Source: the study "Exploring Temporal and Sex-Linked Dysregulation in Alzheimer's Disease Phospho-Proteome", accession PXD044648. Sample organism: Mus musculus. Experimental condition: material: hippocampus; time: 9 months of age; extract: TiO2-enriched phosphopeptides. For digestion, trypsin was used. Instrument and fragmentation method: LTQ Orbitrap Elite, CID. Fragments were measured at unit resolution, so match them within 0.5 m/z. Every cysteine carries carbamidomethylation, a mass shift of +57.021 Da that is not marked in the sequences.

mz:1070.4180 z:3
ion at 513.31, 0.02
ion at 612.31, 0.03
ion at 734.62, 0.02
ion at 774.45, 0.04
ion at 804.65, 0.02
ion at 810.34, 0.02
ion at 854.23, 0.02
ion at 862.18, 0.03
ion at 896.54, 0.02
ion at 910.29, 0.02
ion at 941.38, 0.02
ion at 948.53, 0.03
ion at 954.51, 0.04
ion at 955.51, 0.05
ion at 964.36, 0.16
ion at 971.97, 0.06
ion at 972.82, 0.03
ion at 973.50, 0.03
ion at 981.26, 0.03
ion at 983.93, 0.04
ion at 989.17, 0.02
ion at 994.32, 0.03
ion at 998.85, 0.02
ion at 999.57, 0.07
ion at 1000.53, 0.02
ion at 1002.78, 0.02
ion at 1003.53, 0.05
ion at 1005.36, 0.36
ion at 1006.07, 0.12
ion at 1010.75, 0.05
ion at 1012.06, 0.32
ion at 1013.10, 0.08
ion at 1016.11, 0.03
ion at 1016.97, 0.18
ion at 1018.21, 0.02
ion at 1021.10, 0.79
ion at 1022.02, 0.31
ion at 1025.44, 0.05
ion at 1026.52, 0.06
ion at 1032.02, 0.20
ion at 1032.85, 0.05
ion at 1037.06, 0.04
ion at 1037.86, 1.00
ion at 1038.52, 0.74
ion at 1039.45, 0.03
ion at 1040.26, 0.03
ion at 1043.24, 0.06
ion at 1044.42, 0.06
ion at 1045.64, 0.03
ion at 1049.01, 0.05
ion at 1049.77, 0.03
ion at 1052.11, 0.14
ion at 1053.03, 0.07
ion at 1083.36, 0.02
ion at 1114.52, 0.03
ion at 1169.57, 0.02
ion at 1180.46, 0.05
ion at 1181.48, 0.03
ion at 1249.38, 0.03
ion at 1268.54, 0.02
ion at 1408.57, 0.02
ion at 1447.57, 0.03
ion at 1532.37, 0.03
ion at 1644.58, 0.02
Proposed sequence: GLM(+15.99)AGGRPEGQYS(+79.97)EDEDT(+79.97)DTEEYREAK
Est. probability: 60%
Could also be: GLM(+15.99)AGGRPEGQY(+79.97)SEDEDT(+79.97)DTEEYREAK, probability 15%; GLM(+15.99)AGGRPEGQYS(+79.97)EDEDTDT(+79.97)EEYREAK, probability 5%; another sequence or form, probability 20%
Ions assigned under the best match: 612.31 [y10-H3PO4++], 1025.44 [y8], 1037.86 [parent-H3PO4+++], 1447.57 [b25-H3PO4++], 1644.58 [b15]